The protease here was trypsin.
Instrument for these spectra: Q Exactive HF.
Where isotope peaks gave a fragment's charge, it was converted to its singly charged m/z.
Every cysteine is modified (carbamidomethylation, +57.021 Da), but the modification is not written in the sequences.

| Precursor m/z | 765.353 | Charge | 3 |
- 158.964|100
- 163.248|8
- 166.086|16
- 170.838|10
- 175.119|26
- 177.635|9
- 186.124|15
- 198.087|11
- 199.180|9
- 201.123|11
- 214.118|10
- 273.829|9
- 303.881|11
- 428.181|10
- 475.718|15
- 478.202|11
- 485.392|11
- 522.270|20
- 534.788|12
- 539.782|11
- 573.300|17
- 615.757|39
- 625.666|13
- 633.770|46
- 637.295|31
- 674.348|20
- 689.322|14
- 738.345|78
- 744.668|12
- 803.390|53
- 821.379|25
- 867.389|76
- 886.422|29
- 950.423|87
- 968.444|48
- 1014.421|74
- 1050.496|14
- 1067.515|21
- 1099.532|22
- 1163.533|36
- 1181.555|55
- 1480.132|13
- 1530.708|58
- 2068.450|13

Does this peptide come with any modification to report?
Yes. To be listed: oxidation on M12 and oxidation on M17.

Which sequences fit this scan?
AKEYNTNFVNVM[Oxidation]ETDSM[Oxidation]LR (0.99)

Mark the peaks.
175.12 -> y1+, 186.12 -> internal VN-CO, 214.12 -> internal VN, 475.72 -> b8-H2O++, 522.27 -> y4+, 573.30 -> y5-CH4SO+, 637.30 -> y5+, 674.35 -> y6-CH4SO+, 689.32 -> b6-H2O+, 738.35 -> y6+, 803.39 -> y7-CH4SO+, 821.38 -> b7+, 867.39 -> y7+, 950.42 -> y8-CH4SO+, 968.44 -> b8+, 1014.42 -> y8+, 1050.50 -> b9-NH3+, 1067.52 -> b9+, 1163.53 -> y10-CH4SO+, 1181.56 -> b10+

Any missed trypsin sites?
1 (after K2).

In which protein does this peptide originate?
succinate dehydrogenase (sdhA, A0A060HMQ1), residues 488 to 506.

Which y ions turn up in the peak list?
y1, y4, y5, y6, y7 and y8.

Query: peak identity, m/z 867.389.
The ion y7+ gives the peak at m/z 867.389; it corresponds to the last 7 residues (ETDSMLR), charge 1+.